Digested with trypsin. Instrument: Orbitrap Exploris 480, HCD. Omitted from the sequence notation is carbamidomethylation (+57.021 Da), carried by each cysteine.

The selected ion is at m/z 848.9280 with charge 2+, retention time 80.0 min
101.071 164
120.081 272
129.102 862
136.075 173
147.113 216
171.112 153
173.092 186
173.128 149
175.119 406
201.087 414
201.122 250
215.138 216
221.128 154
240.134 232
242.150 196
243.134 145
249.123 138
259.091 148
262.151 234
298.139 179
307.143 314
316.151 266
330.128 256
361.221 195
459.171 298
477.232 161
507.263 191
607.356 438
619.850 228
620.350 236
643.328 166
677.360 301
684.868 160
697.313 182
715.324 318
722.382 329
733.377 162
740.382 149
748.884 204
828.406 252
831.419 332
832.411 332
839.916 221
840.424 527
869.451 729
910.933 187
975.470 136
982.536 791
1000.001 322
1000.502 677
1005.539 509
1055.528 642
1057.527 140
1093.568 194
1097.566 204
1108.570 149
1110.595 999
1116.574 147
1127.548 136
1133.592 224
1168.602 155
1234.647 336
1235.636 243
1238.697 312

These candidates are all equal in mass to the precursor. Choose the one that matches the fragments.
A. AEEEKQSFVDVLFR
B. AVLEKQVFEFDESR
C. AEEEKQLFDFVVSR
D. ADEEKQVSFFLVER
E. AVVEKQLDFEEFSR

C fits best. How many b and y ions does each candidate match? 10 for A, 3 for B, 17 for C, 1 for D and 3 for E.

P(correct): 99%
Explained peaks: 101.071 [imm(Q)], 120.081 [imm(F)], 173.092 [a2], 175.119 [y1], 201.087 [b2], 242.150 [int QL], 259.091 [int EE], 262.151 [y2], 330.128 [b3], 361.221 [y3], 459.171 [b4], 607.356 [y5], 619.850 [y10^2], 620.350 [y10^2 iso1], 697.313 [b6-H2O], 715.324 [b6], 722.382 [y6], 740.382 [y12-NH3^2], 748.884 [y12^2], 828.406 [b7], 840.424 [prec-NH3^2], 869.451 [y7], 975.470 [b8], 982.536 [y8], 1093.568 [y9-NH3], 1110.595 [y9], 1238.697 [y10]